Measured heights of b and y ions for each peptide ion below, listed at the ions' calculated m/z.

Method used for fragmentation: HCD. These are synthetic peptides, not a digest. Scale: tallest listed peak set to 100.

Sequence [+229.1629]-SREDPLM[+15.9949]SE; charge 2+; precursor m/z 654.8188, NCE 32
148.060 3 y1
235.092 11 y2
359.190 88 b4^2+
382.128 11 y3
407.716 2 b5^2+
464.258 15 b6^2+
473.303 2 b2
495.212 2 y4
537.776 27 b7^2+
581.292 16 b8^2+
592.265 45 y5
602.346 4 b3
707.292 1 y6
717.373 100 b4
927.510 9 b6
1074.545 3 b7

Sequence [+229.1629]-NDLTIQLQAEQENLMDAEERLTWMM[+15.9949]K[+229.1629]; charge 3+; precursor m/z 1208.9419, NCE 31
344.213 9 b1
376.276 27 y1
459.240 55 b2
572.324 27 b3
605.836 18 y7^2+
670.357 18 y8^2+
673.372 45 b4
770.397 100 y10^2+
786.456 45 b5
827.910 9 y11^2+
914.514 64 b6
1006.994 9 y14^2+
1027.599 45 b7
1071.515 9 y15^2+
1135.544 27 y16^2+
1155.657 45 b8
1200.066 36 y17^2+
1226.694 18 b9
1235.584 18 y18^2+
1299.614 27 y19^2+
1355.737 27 b10
1356.156 36 y20^2+
1420.185 36 y21^2+
1476.727 18 y22^2+
1486.237 18 b23^2+
1527.251 27 y23^2+
1551.757 36 b24^2+
1583.793 36 y24^2+

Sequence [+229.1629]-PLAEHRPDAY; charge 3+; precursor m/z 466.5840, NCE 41
182.081 33 y1
253.118 4 y2
327.223 9 b1
379.683 3 y6^2+
389.226 4 b5^2+
440.307 100 b2
465.198 5 y4
467.277 11 b6^2+
511.344 66 b3
515.803 1 b7^2+
573.317 61 b8^2+
621.299 17 y5
640.387 51 b4
758.358 21 y6
887.401 6 y7
958.438 6 y8
1071.522 2 y9

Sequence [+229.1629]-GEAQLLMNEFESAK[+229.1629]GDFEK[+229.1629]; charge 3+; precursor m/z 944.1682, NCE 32
376.276 100 y1
416.234 50 b2
615.330 50 b4
652.387 100 y3
670.385 50 y8^2+
728.414 50 b5
824.435 50 y5
841.498 50 b6

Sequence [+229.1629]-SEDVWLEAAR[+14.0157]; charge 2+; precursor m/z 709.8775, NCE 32
189.135 69 y1
260.172 3 y2
317.202 17 b1
331.209 51 y3
446.245 19 b2
460.251 7 y4
561.272 100 b3
573.336 12 y5
660.340 49 b4
759.415 24 y6
846.419 54 b5
858.483 66 y7
959.504 27 b6
973.510 16 y8
1088.546 40 b7
1102.553 13 y9
1159.583 27 b8
1230.620 20 b9

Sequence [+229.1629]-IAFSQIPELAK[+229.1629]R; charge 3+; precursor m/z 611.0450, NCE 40
175.119 100 y1
343.254 51 b1
358.753 35 y4^2+
414.291 51 b2
471.800 46 y6^2+
528.342 16 y7^2+
561.360 52 b3
603.414 5 y3
635.888 15 y9^2+
648.392 33 b4
709.422 7 y10^2+
716.498 9 y4
744.940 23 y11^2+
776.450 65 b5
829.008 9 b11^2+
845.541 9 y5
889.534 16 b6
942.593 83 y6
1055.677 8 y7
1270.768 5 y9

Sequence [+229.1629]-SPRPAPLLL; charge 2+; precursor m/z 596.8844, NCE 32
132.102 4 y1
245.186 19 y2
317.202 19 b1
369.727 12 b5^2+
418.253 7 b6^2+
455.323 10 y4
474.795 44 b7^2+
531.337 100 b8^2+
570.356 9 b3
623.413 5 y6
876.567 14 y8
948.583 9 b7
1061.667 2 b8

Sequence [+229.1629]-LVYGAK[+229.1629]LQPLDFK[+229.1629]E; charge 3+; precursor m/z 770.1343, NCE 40
343.254 100 b1
442.323 61 b2
505.318 28 y2
545.855 51 b6^2+
602.397 30 b7^2+
605.386 23 b3
652.387 74 y3
662.407 17 b4
666.426 56 b8^2+
714.953 2 b9^2+
733.445 16 b5
767.414 22 y4
771.495 3 b10^2+
788.479 5 y9^2+
823.998 2 y10^2+
829.008 20 b11^2+
852.508 6 y11^2+
880.498 7 y5
902.542 1 b12^2+
934.040 8 y12^2+
977.551 61 y6
983.574 7 y13^2+
1090.703 5 b6
1105.609 6 y7
1203.786 3 b7
1218.693 5 y8
1331.845 3 b8

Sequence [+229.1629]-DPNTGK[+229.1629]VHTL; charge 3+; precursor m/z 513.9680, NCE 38
132.102 8 y1
233.150 8 y2
345.197 67 b1
370.208 12 y3
442.250 17 b2
536.314 100 b6^2+
556.293 12 b3
585.848 96 b7^2+
598.353 8 y9^2+
654.377 8 b8^2+

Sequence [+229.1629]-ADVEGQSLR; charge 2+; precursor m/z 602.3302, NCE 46
175.119 89 y1
288.203 8 y2
301.207 18 b1
375.235 7 y3
416.234 100 b2
503.294 3 y4
515.303 45 b3
560.315 31 y5
644.345 43 b4
689.358 5 y6
701.367 25 b5
788.426 29 y7
829.425 15 b6
903.453 5 y8
916.457 4 b7